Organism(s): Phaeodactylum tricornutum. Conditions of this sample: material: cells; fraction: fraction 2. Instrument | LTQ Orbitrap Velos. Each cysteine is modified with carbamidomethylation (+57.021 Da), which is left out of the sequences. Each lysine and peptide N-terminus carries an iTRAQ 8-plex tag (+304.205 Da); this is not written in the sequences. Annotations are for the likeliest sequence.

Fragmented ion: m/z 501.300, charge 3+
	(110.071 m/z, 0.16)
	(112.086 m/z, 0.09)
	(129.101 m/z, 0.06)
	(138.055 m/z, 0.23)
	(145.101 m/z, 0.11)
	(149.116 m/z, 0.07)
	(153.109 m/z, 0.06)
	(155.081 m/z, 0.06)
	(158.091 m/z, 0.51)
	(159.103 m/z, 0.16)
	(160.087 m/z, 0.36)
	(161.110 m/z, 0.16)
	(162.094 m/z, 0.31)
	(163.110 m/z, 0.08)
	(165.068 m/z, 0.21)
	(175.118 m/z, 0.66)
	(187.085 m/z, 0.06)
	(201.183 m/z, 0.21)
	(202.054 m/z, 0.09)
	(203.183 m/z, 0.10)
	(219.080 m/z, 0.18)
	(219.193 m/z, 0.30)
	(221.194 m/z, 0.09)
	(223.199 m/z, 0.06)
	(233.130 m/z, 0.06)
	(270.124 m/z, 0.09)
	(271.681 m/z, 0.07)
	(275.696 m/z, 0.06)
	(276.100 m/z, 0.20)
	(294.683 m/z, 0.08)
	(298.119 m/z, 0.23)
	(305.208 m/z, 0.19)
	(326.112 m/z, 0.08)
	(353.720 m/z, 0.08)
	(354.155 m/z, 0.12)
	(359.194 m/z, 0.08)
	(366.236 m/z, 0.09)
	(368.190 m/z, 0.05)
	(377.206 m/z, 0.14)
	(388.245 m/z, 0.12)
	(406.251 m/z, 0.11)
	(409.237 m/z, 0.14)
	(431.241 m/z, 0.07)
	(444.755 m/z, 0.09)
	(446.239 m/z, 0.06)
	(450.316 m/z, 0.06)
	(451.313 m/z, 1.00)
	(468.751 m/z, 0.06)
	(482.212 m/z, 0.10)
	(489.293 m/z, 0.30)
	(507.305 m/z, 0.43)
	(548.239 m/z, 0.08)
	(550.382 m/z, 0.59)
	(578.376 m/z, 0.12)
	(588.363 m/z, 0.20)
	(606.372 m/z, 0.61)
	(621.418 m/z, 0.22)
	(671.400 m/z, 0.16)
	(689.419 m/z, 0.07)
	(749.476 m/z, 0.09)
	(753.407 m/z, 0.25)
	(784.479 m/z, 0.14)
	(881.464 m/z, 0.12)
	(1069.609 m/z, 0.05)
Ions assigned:
| m/z | ion |
|---|---|
| 451.31 | y1 |
| 550.38 | y2 |
| 275.70 | y2(2+) |
| 621.42 | y3 |
| 749.48 | y4 |
| 507.31 | b2 |
| 606.37 | b3 |
| 753.41 | b4 |
| 881.46 | b5 |
| 489.29 | b2-H2O |
| 588.36 | b3-H2O |
| 578.38 | a3 |
| 305.21 | intact tag |
Matches:
- TTVM[Oxidation]QAVK [99%]
PTMs: oxidation on M4
Chemical formula: C51[13C]14H116N16[15N]2O19S
Backbone bonds with an ion: 6 of 7
Precursor neutral mass: 1500.878 Da